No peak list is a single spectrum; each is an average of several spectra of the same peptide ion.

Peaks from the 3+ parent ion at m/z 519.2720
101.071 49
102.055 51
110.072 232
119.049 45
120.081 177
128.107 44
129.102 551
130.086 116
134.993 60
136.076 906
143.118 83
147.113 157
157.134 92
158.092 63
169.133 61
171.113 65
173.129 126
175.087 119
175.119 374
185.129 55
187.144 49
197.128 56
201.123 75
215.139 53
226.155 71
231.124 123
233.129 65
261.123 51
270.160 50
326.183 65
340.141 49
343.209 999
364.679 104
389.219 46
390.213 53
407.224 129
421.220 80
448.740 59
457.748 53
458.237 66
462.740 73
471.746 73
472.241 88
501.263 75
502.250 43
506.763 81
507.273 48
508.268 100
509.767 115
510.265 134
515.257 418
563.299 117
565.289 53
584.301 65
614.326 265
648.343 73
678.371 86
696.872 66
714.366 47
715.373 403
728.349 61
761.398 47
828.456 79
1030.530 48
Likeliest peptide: YPKHW[Oxidation]LTVGDPAR [0.99]
Mods: oxidation on W5; Elemental formula: C72H106N20O19; Calculated mass: 1554.7943 Da; Cleavages seen: 11 of 12
Interpreted peaks: y1 175.119, y3 343.209, y4 458.237, y5 515.257, y6 614.326, y7 715.373, y8 828.456, y9 1030.530, y10²⁺ 584.301, y11²⁺ 648.343, y12²⁺ 696.872, b2 261.123, b3 389.219, b5 728.349, b5²⁺ 364.679, b6²⁺ 421.220, b7²⁺ 471.746, y1-NH3 158.092, y3-NH3 326.183, y9-H2O²⁺ 506.763, b4-H2O 508.268, b7-H2O²⁺ 462.740, a2 233.129, internal TV-CO 173.129, internal LT-CO 187.144, internal LT-H2O 197.128, internal TV 201.123, internal LT 215.139, internal PK 226.155, internal HW[Oxidation] 340.141, internal PKHW[Oxidation] 565.289, internal PKHW[Oxidation]L 678.371, imm(H) 110.072, imm(Y) 136.076, y9-H2O²⁺ 13C 507.273

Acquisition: The sample material stems from Escherichia coli. Fragmented using HCD.